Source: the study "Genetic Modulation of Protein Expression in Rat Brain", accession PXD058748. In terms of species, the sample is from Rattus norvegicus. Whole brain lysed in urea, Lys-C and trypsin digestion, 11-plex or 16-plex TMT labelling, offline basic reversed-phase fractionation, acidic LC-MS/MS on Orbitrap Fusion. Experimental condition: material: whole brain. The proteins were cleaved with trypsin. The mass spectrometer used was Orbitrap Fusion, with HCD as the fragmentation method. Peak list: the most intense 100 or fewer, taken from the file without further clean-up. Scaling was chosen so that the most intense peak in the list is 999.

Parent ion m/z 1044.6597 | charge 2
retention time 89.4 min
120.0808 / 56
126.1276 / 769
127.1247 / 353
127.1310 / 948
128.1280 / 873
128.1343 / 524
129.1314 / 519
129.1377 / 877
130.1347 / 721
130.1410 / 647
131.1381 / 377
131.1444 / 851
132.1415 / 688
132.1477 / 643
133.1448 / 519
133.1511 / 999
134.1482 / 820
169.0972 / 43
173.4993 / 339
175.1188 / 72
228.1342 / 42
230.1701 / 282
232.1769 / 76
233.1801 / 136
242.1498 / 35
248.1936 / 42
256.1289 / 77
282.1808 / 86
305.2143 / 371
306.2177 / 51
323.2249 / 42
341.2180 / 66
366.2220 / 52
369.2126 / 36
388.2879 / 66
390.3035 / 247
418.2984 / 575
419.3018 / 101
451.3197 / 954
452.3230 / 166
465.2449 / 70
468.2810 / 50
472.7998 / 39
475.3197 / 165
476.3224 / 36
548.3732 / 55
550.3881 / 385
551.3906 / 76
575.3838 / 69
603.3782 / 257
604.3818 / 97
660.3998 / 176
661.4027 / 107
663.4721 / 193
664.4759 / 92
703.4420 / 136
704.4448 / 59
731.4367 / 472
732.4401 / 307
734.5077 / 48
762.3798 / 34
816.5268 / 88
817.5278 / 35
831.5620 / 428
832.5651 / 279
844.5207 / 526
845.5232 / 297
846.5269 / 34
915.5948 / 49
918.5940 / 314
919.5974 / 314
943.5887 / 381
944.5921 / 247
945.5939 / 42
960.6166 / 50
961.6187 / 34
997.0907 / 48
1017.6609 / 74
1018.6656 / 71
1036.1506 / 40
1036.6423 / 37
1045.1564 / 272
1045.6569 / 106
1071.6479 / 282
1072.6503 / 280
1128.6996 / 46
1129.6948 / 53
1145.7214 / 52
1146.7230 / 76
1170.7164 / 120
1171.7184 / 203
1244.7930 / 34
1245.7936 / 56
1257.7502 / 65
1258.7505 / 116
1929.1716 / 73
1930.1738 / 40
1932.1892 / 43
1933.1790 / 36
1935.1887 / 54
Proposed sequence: (+304.21)-LGQGALVQVSPALVK(+304.21)
Match confidence: 99%
Competing matches: none
PTMs: a TMTpro tag on the N-terminus and a TMTpro tag on K15
Chemical formula: C83[13C]14H168N20[15N]4O25
Precursor mass error: +4.1 ppm
Backbone bonds with an ion: 14 of 14
Taxon: Rattus norvegicus
Residues whose order the peaks leave open: none
Explained peaks: y1 (451.3197); y2 (550.3881); y3 (663.4721); y4 (734.5077); y5 (831.5620); y6 (918.5940); y7 (1017.6609); y8 (1145.7214); y9 (1244.7930); b1 (418.2984); b2 (475.3197); b3 (603.3782); b4 (660.3998); b5 (731.4367); b6 (844.5207); b7 (943.5887); b8 (1071.6479); b9 (1170.7164); b10 (1257.7502); y8-17 (1128.6996); a1 (390.3035); a3 (575.3838); a5 (703.4420); a6 (816.5268); a7 (915.5948); precursor-17^2+ (1036.1506); int(PA) (169.0972); int(VQ) (228.1342); int(GAL) (242.1498); int(SPA) (256.1289); int(PAL) (282.1808); int(LVQ) (341.2180); int(SPAL) (369.2126); cleaved tag (305.2143); tag reporter (126.1276); tag reporter (127.1247); tag reporter (127.1310); tag reporter (128.1280); tag reporter (128.1343); tag reporter (129.1314); tag reporter (129.1377); tag reporter (130.1347); tag reporter (130.1410); tag reporter (131.1381); tag reporter (131.1444); tag reporter (132.1415); tag reporter (132.1477); tag reporter (133.1448); tag reporter (133.1511); tag reporter (134.1482); cleaved tag 13C (306.2177); b1 13C (419.3018); y1 13C (452.3230); b2 13C (476.3224); y2 13C (551.3906); b3 13C (604.3818); b4 13C (661.4027); y3 13C (664.4759); a5 13C (704.4448); b5 13C (732.4401); a6 13C (817.5278); y5 13C (832.5651); b6 13C (845.5232); b6 13C2 (846.5269); y6 13C (919.5974); b7 13C (944.5921); b7 13C2 (945.5939); y7 13C (1018.6656); b8 13C (1072.6503); y8-17 13C (1129.6948)